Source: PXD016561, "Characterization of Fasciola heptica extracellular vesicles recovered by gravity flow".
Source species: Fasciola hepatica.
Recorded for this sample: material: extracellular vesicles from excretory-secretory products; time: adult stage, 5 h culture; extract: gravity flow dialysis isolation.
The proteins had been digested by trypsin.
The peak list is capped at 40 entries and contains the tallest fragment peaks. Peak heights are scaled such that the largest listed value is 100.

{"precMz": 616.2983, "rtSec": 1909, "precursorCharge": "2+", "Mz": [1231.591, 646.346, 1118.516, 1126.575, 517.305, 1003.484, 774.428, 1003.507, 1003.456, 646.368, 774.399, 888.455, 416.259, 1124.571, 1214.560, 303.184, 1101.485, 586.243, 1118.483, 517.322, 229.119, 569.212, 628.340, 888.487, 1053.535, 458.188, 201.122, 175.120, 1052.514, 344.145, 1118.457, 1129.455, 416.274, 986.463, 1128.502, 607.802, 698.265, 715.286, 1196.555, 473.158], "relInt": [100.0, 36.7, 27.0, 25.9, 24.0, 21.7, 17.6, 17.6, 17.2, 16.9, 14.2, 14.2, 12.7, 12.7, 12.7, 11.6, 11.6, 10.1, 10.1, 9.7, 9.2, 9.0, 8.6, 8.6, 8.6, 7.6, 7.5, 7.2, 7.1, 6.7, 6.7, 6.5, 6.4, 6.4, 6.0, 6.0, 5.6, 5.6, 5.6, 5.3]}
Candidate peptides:
  IDDNQETLQR 0.99
PTMs: none
Mass error: -1.6 ppm
Bonds covered: 9 of 9
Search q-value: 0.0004
From protein: UMP-CMP kinase (D915_003386, A0A4E0RVR6)
Order taken from the database: none
Annotation: y1 175.120; a2 201.122; b2 229.119; y2 303.184; b3 344.145; y3 416.259; b4 458.188; internal-DDNQ 473.158; y4 517.305; b5-NH3 569.212; b5 586.243; y5-H2O 628.340; y5 646.346; b6-NH3 698.265; b6 715.286; y6 774.399; y7 888.455; y8-NH3 986.463; y8 1003.484; y9-NH3 1101.485; y9 1118.516; precursor 1231.591